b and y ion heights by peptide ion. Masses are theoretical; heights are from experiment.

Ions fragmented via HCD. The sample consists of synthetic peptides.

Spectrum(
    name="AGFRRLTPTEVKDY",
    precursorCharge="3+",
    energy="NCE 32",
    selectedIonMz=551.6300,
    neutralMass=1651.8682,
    Mz=[129.07,182.08,294.67,297.11,401.74,425.20,426.21,432.24,500.79,524.27,565.31,614.84,653.31,678.89,736.40,851.41],
    int=[1,40,3,34,3,9,4,1,5,3,100,40,1,77,24,2],
    label=["b2","y1","b5^2","y2","b7^2","y3","y7^2","b4","b9^2","y4","b10^2","b11^2","y5","b12^2","b13^2","y7"]
)

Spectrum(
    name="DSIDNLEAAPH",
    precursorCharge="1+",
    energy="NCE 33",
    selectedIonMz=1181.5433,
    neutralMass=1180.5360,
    Mz=[156.08,203.07,253.13,316.15,324.17,395.20,431.18,524.25,545.22,637.33,658.30,751.37,787.35,858.38,866.40,929.42],
    int=[44,2,100,4,19,17,6,9,11,3,16,4,6,7,3,5],
    label=["y1","b2","y2","b3","y3","y4","b4","y5","b5","y6","b6","y7","b7","b8","y8","b9"]
)

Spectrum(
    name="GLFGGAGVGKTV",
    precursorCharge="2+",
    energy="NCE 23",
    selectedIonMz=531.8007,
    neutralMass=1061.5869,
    Mz=[118.09,171.11,219.13,318.18,347.23,375.20,404.25,422.74,432.22,446.75,473.26,503.32,560.34,631.38,659.35,688.40,716.37,745.42,844.47,892.49,945.52],
    int=[8,22,29,19,4,13,37,2,5,100,13,5,44,19,15,35,4,87,20,55,19],
    label=["y1","b2","y2","b3","y3","b4","y4","b10^2","b5","y10^2","b11^2","y5","y6","y7","b8","y8","b9","y9","b10","y10","b11"]
)

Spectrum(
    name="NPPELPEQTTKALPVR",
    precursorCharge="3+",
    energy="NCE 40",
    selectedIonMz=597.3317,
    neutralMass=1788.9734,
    Mz=[175.12,186.12,212.10,274.19,309.16,342.23,371.24,392.76,438.20,443.28,484.32,507.31,551.28,555.36,571.83,620.36,676.90,683.46,741.42,777.38,784.50,789.95,885.55,1013.61,1142.65,1239.71,1352.79,1481.83],
    int=[62,2,28,4,5,8,87,3,12,4,43,15,4,97,16,100,20,42,4,1,40,7,41,25,18,72,6,2],
    label=["y1","y3^2","b2","y2","b3","y6^2","y3","y7^2","b4","y8^2","y4","y9^2","b5","y5","y10^2","y11^2","y12^2","y6","y13^2","b7","y7","y14^2","y8","y9","y10","y11","y12","y13"]
)